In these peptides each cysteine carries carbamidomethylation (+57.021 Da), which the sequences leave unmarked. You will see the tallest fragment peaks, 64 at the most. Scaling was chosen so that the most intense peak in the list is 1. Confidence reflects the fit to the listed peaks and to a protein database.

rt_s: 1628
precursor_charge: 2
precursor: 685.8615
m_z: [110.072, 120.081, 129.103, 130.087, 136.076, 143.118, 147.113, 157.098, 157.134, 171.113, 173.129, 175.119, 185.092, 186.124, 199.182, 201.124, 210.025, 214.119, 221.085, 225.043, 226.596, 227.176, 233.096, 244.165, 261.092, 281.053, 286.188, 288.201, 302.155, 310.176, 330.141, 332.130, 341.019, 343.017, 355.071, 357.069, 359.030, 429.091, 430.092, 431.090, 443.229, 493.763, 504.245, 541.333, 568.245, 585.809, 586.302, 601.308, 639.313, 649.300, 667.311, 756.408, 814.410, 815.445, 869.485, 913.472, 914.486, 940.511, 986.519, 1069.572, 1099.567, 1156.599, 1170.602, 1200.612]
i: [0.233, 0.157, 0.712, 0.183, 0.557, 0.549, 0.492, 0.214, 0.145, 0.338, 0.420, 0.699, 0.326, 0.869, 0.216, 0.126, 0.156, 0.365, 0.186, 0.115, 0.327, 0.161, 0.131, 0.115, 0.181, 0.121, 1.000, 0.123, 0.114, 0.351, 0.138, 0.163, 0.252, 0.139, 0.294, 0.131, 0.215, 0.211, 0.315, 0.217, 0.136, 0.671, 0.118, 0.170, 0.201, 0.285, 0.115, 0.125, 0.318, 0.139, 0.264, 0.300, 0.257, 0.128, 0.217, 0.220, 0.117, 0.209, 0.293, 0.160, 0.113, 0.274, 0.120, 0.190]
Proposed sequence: AVMEALGSHLTNK
ID confidence: 0.99
Lower-ranked matches: none
Calculated mass: 1369.7024 Da
Measured neutral mass: 1369.708 Da
Fragment assignments:
110.072  imm H
129.103  y(1)-H2O
130.087  y(1)-NH3
143.118  a(2)
147.113  y(1)
171.113  b(2)
302.155  b(3)
756.408  y(7)
869.485  y(8)
940.511  y(9)
1069.572  y(10)
1200.612  y(11)

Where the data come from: The sample is from Arabidopsis thaliana. The sample: strain: Col-0; genotype: wild type; treatment: 15N metabolic labelling. The enzyme used for digestion was trypsin. Spectra were recorded on Orbitrap Exploris 240 using HCD fragmentation.